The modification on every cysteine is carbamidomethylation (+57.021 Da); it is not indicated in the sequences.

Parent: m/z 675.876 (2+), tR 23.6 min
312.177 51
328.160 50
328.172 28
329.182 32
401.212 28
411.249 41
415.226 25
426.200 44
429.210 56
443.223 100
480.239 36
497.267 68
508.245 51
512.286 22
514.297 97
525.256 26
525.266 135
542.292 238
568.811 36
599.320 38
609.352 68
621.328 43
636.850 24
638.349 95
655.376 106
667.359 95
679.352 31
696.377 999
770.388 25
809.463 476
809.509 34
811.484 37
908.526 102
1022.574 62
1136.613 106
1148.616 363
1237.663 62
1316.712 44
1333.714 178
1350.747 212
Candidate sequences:
#1 LTNNVLPSTVHR - very strong, 99%
Modifications: none
Protein match: 2-oxoglutarate-dependent ethylene/succinate-forming enzyme (CCNA_00200, A0A0H3C4P2)
Residues the ladder does not order: H11-R12
Matched peaks:
y2: 312.177
internal NNV: 328.160
b3: 329.182
y3: 411.249
a4: 415.226
b4-NH3: 426.200
internal TNNV: 429.210
b4: 443.223
y4: 512.286
a5: 514.297
b5-NH3: 525.266
b5: 542.292
y10(2+): 568.811
y5: 599.320
b6-NH3: 638.349
b6: 655.376
prec-NH3(2+): 667.359
y6-NH3: 679.352
y6: 696.377
y7: 809.463
y8: 908.526
y9: 1022.574
y10: 1136.613
y11: 1237.663
prec: 1350.747

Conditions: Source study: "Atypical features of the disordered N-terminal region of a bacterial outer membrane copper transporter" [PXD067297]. Derived from Caulobacter vibrioides NA1000. Sample details: strain: NA1000; medium: PYE. The digestion used trypsin. For these measurements the instrument was timsTOF Pro.